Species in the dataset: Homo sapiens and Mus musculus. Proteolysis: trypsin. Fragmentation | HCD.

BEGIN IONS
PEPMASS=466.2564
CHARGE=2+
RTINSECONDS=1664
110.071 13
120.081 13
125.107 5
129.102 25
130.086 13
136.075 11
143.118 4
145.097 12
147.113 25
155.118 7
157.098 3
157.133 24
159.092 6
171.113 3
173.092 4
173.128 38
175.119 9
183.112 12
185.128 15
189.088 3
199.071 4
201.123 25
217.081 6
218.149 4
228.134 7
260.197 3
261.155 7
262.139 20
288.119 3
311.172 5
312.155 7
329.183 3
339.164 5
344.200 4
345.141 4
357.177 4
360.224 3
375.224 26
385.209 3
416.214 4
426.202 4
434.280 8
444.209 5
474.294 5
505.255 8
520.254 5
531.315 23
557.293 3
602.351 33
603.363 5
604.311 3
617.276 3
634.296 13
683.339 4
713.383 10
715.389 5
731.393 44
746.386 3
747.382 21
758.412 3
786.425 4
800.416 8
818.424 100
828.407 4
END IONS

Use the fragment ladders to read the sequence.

The precursor m/z of 466.2564 at charge 2+ translates to a neutral mass of 930.498 Da.

y ions read from the C-terminal end; the starting point is water plus a proton (19.018):
y1 147.113: +128.095 = K
y2 262.139: +115.026 = D
y3 375.224: +113.085 = L/I
y4 474.294: +99.070 = V
y5 531.315: +57.021 = G
y6 602.351: +71.036 = A
y7 731.393: +129.042 = E
y8 818.424: +87.031 = S
Difference between MH+ and the last y ion: 113.08 = L/I

b ions: N-terminus first, starting mass one proton (1.007):
b2 201.123: +200.116 = tentatively L/I + S, or T + V, order unknown
b(n) 557.293: +356.170 = an unresolved gap
From: last b ion; to: whole peptide (MH+ - H2O); difference: 356.20 = an unresolved gap

LSEAGVLDK, calculated mass 930.502 Da, is the peptide that was matched. The ladders do not distinguish L from I.

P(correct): 0.99
Assignments:
147.113  y1
262.139  y2
375.224  y3
474.294  y4
531.315  y5
602.351  y6
731.393  y7
818.424  y8
201.123  b2
557.293  b6
129.102  y1-H2O
130.086  y1-NH3
713.383  y7-H2O
800.416  y8-H2O
183.112  b2-H2O
312.155  b3-H2O
173.128  a2
157.098  internal GV
189.088  internal SE-CO
199.071  internal SE-H2O
217.081  internal SE
228.134  internal AGV
288.119  internal SEA
345.141  internal SEAG
357.177  internal EAGV
385.209  internal GVLD